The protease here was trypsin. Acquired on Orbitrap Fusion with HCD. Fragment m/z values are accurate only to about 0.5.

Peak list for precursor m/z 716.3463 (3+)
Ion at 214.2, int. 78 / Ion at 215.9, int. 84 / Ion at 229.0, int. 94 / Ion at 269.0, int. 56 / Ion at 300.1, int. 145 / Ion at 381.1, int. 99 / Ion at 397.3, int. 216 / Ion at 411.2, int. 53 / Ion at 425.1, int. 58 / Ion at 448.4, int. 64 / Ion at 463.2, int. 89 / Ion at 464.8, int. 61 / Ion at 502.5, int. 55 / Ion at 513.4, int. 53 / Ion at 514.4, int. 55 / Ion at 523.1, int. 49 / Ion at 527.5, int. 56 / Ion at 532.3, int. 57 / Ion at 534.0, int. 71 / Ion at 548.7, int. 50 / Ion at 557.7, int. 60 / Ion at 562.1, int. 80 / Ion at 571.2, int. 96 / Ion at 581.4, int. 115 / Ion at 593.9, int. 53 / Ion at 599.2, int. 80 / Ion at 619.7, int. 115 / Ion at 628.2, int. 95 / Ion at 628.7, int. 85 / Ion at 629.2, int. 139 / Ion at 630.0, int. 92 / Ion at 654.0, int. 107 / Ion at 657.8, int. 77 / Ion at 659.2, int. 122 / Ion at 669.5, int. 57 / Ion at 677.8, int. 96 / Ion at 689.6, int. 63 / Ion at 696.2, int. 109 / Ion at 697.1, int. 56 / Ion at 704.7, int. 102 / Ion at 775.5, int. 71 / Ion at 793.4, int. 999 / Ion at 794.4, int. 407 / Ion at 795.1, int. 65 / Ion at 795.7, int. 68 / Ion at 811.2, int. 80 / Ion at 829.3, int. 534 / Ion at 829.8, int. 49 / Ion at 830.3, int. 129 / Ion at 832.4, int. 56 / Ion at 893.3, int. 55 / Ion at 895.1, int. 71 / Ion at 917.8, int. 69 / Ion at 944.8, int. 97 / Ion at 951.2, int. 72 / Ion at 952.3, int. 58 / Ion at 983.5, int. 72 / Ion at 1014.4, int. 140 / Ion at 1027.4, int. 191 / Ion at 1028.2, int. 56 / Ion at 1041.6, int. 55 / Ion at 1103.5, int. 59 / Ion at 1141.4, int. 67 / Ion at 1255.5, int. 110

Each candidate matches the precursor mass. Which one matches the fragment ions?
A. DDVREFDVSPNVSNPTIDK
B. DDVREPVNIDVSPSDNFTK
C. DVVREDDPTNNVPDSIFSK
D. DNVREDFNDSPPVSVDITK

Which one? C, DVVREDDPTNNVPDSIFSK.

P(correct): 99%
Fragment annotation: 793.4 (y7+), 829.3 (b7+), 794.4 (y7+ isotope), 397.3 (y7++), 1027.4 (b9+), 300.1 (b5++), 619.7 (b11-NH3++ or b11-H2O++), 581.4 (y5+), 1255.5 (b11+), 696.2 (y6+), 381.1 (y3+), 677.8 (b12++), 571.2 (b10++ or a5+), 628.2 (b11++), 562.1 (b10-H2O++), 599.2 (b5+), 1141.4 (b10+), 697.1 (y6+ isotope), 514.4 (b9++)